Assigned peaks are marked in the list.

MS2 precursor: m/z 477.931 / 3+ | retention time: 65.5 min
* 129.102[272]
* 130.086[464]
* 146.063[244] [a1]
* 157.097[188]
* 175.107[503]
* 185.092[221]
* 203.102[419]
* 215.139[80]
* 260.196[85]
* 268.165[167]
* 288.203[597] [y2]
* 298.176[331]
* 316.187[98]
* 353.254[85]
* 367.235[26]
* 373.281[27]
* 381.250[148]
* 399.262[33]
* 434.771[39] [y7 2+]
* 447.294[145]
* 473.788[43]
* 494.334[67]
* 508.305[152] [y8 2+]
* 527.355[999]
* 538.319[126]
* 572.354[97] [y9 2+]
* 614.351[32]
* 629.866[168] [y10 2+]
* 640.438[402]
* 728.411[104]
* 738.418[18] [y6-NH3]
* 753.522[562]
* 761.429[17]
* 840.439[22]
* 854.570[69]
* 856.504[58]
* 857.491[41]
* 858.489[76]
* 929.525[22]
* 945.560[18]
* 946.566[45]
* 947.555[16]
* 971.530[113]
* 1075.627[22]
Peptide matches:
1. [Acetyl]-MDKFLVRPDLR - high
Theoretical neutral mass: 1430.7704 Da | Explained intensity: 18% | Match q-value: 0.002 | Taxon: Mus musculus | Residues whose order the peaks leave open: L5-D9, L10-R11

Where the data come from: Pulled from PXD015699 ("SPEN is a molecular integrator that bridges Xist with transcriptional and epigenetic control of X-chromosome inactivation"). The sample material stems from Mus musculus. Sample conditions: material: nuclear extract; extract: GFP-trap immunoprecipitate. The digesting enzyme was trypsin. Precursors were fragmented using HCD; instrument: Q Exactive HF-X.